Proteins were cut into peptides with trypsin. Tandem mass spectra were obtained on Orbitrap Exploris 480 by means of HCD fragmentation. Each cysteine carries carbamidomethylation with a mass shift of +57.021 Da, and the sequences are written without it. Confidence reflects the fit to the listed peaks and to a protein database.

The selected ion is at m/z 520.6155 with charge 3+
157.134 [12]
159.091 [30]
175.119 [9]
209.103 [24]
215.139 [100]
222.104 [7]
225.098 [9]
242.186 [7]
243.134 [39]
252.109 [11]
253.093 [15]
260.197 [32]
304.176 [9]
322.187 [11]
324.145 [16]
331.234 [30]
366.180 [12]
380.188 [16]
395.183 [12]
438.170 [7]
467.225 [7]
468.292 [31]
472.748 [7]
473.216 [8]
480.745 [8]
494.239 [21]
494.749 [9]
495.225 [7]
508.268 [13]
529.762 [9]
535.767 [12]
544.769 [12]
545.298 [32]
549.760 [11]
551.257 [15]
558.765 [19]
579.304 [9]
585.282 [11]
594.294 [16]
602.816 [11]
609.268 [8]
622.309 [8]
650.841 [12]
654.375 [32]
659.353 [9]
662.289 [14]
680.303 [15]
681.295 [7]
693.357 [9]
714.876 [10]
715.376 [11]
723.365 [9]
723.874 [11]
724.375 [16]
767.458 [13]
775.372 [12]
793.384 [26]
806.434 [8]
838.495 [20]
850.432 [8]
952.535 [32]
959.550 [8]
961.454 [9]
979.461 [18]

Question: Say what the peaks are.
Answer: 260.197 [y2], 331.234 [y3], 468.292 [y4], 654.375 [y5], 767.458 [y6], 838.495 [y7], 952.535 [y8], 545.298 [y9²⁺], 602.816 [y10²⁺], 659.353 [y11²⁺], 723.874 [y12²⁺], 243.134 [b2], 793.384 [b7], 242.186 [y2-H2O], 594.294 [y10-NH3²⁺], 650.841 [y11-NH3²⁺], 714.876 [y12-H2O²⁺], 775.372 [b7-H2O], 215.139 [a2], 209.103 [internal HA], 225.098 [internal DH-CO], 252.109 [internal HN], 253.093 [internal DH], 322.187 [internal HAL], 324.145 [internal WH], 366.180 [internal LDH], 395.183 [internal WHA], 438.170 [internal DHNA], 508.268 [internal ALWH], 159.091 [imm(W)], 715.376 [y12-H2O²⁺ isotope], 724.375 [y12²⁺ isotope]

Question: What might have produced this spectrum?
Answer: IELDHNALWHALK [99%]

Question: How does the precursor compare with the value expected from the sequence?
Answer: Calc. m/z 520.6158, error -0.6 ppm.

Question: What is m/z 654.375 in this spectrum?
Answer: Ion y5 is the peak at m/z 654.375: the last 5 residues (WHALK), charge 1+.

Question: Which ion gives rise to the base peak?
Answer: The peak at m/z 215.139 is a2: the first 2 residues (IE), charge 1+, minus CO.

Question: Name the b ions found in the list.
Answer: b2 and b7.